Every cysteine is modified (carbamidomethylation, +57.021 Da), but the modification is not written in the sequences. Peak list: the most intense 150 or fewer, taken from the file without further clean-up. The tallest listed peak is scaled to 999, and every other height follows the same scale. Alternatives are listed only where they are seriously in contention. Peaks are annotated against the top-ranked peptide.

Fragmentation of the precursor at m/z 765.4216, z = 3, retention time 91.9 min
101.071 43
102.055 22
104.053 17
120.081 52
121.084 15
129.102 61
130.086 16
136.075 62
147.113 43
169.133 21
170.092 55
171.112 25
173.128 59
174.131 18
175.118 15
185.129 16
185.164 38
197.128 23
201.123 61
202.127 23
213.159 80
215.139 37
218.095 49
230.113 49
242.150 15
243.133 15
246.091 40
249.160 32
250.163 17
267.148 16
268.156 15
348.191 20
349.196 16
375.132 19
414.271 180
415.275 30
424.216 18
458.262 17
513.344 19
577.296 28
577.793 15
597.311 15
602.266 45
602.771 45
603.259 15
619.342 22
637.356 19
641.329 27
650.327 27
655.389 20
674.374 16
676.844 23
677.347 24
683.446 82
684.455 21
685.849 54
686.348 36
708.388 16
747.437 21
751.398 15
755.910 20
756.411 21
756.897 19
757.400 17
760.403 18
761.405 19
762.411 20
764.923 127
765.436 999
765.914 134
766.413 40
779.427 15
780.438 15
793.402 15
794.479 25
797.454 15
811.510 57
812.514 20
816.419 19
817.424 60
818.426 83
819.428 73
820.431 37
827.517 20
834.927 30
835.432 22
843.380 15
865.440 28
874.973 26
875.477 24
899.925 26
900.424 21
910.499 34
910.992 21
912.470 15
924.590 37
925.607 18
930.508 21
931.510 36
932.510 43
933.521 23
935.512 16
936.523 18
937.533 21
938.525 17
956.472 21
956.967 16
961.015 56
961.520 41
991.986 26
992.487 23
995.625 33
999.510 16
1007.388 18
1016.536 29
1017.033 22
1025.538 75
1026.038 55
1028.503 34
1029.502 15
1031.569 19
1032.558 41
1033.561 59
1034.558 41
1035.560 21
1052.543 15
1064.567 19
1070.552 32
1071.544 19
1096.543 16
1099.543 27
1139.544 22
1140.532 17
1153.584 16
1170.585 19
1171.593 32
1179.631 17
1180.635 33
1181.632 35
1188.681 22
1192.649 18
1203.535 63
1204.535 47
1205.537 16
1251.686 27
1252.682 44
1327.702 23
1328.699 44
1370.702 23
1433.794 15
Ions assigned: Imm-Q (101.071), a1 (102.055), y1-H2O (129.102), y1-NH3 (130.086), y1 (147.113), a2 (215.139), b2 (243.133), y4 (414.271), y4+i (415.275), y5 (513.344), b11-H2O^2 (577.296), b11-H2O^2+i (577.793), b12-H2O^2 (641.329), b12^2 (650.327), b13-H2O^2 (676.844), b13-H2O^2+i (677.347), y7 (683.446), y7+i (684.455), b13^2 (685.849), b13^2+i (686.348), y8-NH3 (794.479), y8 (811.510), y8+i (812.514), b16^2 (834.927), b16^2+i (835.432), b8 (912.470), y9 (924.590), y10 (995.625), b9 (999.510), b10-H2O (1052.543), b10 (1070.552), b11-H2O (1153.584), b11 (1171.593), b13 (1370.702)
Peptide call: EIESRPVTSATQALQGLVPGLK
Confidence: highly likely
Formula: C100H172N28O33
Monoisotopic mass: 2293.2642 Da
Explained intensity: 21%
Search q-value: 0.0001
Another precursor seems to contribute: LGIAAQSVGLSQAAYNEGLAYAK, charge 3, m/z 765.73; its peaks: b2 (171.112), y7 (751.398), b9 (797.454), y8 (865.440), y9 (1028.503), y10 (1099.543), y11 (1170.585)

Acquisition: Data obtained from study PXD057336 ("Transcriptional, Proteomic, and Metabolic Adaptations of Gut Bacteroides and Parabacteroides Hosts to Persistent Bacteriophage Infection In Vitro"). Protein cleavage by trypsin. Recorded with HCD fragmentation (instrument: Orbitrap Exploris 480).